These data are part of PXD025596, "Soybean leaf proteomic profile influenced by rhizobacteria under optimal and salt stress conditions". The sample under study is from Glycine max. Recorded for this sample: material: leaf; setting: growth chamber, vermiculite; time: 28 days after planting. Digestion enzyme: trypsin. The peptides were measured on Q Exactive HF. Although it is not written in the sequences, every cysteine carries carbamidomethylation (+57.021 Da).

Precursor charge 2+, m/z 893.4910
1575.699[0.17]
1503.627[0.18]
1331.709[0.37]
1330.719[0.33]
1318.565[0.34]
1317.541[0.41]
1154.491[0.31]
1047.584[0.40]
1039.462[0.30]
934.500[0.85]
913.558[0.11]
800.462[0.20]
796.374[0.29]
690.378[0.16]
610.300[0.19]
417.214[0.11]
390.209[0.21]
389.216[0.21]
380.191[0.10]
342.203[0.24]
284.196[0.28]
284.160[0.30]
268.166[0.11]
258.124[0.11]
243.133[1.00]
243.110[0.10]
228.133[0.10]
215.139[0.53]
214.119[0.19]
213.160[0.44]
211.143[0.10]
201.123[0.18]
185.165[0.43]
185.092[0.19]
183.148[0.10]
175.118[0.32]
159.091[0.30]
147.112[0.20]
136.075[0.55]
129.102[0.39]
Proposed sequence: IEVNPSVLPFTSLNQK
P(correct): 0.99
PTMs: none
Elemental formula: C81H132N20O25
Theoretical neutral mass: 1784.9672 Da
Share of listed intensity explained: 40%
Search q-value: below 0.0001
Measured neutral mass: 1784.967 Da
Order not shown by the fragments: I1-E2, P5-V7, P9-F10, T11-L13, N14-Q15
Fragment matches:
m/z 129.102: y1-H2O
m/z 147.112: y1
m/z 215.139: a2
m/z 243.133: b2
m/z 284.160: internal PSV
m/z 342.203: b3
m/z 389.216: y3
m/z 690.378: y6
m/z 934.500: y8
m/z 1047.584: y9
m/z 1330.719: y12